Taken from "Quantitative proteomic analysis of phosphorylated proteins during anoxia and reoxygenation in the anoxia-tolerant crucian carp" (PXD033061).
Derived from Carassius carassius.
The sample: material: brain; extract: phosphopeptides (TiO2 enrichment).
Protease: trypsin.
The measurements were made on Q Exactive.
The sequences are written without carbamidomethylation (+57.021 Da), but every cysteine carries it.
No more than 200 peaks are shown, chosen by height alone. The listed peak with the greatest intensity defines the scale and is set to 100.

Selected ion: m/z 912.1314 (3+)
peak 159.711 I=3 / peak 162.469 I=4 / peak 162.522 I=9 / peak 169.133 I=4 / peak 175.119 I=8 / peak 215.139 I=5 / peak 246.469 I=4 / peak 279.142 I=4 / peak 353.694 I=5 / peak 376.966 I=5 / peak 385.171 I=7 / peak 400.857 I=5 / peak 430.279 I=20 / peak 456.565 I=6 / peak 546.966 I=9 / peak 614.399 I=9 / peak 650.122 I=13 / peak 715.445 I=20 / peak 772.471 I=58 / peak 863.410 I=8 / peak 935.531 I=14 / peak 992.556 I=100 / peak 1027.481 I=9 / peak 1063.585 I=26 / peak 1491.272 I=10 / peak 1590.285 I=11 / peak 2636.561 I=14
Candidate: DSVTILTHCNTGSLATAGYGTALGVVR
Confidence: probable, 90%
Chemical formula: C116H192N34O40S; Theoretical neutral mass: 2733.3756 Da; Stretches of unproven order: D1-C9, N10-T16, A22-L23, G24-V26
Annotated peaks: y1+ 175.119 | y4+ 430.279 | y6+ 614.399 | y7+ 715.445 | y8+ 772.471 | y9+ 935.531 | y10+ 992.556 | y11+ 1063.585 | b9+ 1027.481 | b4-H2O+ 385.171 | b17-NH3++ 863.410 | int(TI) 215.139